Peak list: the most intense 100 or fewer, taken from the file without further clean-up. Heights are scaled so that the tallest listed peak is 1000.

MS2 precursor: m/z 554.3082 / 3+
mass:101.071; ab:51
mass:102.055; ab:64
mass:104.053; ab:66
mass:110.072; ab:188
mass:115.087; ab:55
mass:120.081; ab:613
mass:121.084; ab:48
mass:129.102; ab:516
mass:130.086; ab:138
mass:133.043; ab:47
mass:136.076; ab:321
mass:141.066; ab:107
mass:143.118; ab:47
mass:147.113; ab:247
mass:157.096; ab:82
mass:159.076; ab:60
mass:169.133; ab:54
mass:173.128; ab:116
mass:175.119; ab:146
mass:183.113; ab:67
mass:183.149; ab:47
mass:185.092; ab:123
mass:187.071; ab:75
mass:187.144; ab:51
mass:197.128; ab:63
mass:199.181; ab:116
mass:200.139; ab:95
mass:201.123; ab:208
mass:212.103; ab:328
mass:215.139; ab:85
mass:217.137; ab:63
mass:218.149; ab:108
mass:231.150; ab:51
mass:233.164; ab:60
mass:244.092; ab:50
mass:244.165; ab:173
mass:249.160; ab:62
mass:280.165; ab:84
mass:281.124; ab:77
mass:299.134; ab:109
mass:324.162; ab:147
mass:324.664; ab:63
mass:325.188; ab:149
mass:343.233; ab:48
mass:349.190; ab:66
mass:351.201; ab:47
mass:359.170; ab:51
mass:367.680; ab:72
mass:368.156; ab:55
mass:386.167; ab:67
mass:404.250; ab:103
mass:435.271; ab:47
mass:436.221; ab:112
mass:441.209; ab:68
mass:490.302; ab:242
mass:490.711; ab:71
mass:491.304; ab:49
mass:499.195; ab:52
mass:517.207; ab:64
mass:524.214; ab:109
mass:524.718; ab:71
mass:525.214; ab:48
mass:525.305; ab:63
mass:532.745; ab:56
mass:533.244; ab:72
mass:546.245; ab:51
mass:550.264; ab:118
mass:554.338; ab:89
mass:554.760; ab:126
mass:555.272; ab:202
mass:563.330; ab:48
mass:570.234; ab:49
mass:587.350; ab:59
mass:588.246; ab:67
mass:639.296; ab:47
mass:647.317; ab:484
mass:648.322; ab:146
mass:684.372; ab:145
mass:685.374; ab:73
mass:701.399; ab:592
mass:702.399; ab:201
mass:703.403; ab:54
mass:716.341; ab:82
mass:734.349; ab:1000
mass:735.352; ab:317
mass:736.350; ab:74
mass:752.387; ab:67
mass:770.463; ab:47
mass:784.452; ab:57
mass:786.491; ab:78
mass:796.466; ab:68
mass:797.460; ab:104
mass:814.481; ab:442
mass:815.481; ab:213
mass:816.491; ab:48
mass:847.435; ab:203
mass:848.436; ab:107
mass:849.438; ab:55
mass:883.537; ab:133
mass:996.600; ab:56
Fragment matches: imm. M (104.053); imm. F (120.081); imm. F M+1 (121.084); y_1-H2O (129.102); y_1-NH3 (130.086); y_1 (147.113); internal SP-CO (157.096); internal SP (185.092); internal TI-CO (187.144); internal TI-H2O (197.128); y_2-H2O (200.139); y_2-NH3 (201.123); internal PN (212.103); internal TI (215.139); y_2 (218.149); internal SPN-H2O (281.124); internal SPN (299.134); y_6++ (324.162); y_6++ M+1 (324.664); internal PNL (325.188); b_3 (343.233); y_3 (349.190); b_6++ (351.201); internal FPN (359.170); y_7++ (367.680); internal SPNS (386.167); y_4 (436.221); b_4 (490.302); b_4 M+1 (491.304); internal PNLIS (525.305); y_5 (550.264); b_5 (587.350); y_6 (647.317); y_6 M+1 (648.322); b_6-NH3 (684.372); b_6-NH3 M+1 (685.374); b_6 (701.399); b_6 M+1 (702.399); b_6 M+2 (703.403); y_7-H2O (716.341); y_7 (734.349); y_7 M+1 (735.352); y_7 M+2 (736.350); a_7 (786.491); b_7-H2O (796.466); b_7-NH3 (797.460); b_7 (814.481); b_7 M+1 (815.481); b_7 M+2 (816.491); y_8 (847.435); y_8 M+1 (848.436); y_8 M+2 (849.438)
Sequences that fit:
#1 KTIFPNLISPNSMAK (prob. 99%)
Bond coverage: 12 of 14
Protein match: Leucine-rich repeat-containing protein 18 (LRRC18, Q8N456)
Residues: 234-248
Organism: Homo sapiens

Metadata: Biological source: Homo sapiens. Sample conditions: material: ejaculated spermatozoa. The proteins were cleaved with trypsin. Fragmentation method: HCD.